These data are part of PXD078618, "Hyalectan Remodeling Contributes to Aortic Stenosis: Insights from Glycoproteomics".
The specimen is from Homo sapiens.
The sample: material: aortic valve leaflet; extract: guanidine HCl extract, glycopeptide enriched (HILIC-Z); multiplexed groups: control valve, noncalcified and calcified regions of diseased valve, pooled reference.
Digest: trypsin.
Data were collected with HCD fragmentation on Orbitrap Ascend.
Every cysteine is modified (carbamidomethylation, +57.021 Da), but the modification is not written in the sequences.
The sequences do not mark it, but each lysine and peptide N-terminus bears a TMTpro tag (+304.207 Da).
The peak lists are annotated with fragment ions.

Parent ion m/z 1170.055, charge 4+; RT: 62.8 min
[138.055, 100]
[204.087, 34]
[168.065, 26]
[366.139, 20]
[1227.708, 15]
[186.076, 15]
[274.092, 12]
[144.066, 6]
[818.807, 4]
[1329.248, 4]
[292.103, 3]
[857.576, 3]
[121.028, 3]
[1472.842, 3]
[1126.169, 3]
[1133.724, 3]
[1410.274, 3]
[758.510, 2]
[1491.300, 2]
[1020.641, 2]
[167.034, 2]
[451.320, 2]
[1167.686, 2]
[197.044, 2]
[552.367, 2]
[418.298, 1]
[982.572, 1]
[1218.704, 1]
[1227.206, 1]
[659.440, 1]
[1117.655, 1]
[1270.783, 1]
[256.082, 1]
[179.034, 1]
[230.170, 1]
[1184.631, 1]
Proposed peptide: no reliable match